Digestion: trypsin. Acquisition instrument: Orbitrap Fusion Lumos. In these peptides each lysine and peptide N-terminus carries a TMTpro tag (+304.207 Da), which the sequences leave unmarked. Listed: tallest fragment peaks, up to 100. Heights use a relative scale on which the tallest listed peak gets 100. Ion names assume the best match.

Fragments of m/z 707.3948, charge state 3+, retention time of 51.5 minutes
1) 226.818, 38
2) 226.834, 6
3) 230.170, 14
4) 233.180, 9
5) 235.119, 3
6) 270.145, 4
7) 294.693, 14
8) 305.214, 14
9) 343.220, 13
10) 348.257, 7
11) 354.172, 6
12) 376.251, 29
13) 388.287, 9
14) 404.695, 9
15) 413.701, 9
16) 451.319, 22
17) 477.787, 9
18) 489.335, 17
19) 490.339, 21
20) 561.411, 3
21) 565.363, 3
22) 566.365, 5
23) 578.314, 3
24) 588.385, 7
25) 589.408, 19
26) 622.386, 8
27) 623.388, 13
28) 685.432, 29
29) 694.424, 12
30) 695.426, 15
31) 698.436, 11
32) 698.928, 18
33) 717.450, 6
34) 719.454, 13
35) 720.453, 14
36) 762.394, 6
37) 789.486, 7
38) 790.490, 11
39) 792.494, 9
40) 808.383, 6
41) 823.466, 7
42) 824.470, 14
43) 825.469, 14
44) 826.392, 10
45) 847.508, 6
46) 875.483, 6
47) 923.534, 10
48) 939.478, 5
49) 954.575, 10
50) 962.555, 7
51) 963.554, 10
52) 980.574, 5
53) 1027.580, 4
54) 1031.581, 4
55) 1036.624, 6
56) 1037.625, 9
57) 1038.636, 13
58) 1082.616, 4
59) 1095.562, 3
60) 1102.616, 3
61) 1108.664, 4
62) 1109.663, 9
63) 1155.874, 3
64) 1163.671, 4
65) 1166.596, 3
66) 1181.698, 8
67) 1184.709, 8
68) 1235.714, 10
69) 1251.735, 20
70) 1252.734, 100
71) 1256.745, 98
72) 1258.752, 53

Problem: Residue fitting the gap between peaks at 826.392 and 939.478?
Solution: The step is 113.086; leucine or isoleucine (L/I) has residue mass 113.084 and matches it.

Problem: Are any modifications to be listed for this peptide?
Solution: Yes, the peptide carries oxidation on M4.

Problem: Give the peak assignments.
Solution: 451.32: y1 +K, 588.39: y2 +H, 294.69: y2²⁺, 685.43: y3 +P, 343.22: y3²⁺, 954.58: y6 +PAT, 477.79: y6²⁺, 1082.62: y8 +GA, 1181.70: y9 +V, 578.31: b3 +DGT, 826.39: b5 +M[Oxidation]T, 939.48: b6 +L, 1095.56: b8 +VG, 1166.60: b9 +A, 762.39: b5-CH4SO, 808.38: b5-H2O, 875.48: b6-CH4SO, 305.21: intact tag

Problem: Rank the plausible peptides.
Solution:
1. DGTM[Oxidation]TLVGAPATPHK - 0.99

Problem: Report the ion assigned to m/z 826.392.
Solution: The ion b5 accounts for m/z 826.392: the first 5 residues (DGTMT), charge 1+.

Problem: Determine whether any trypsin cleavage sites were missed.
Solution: No.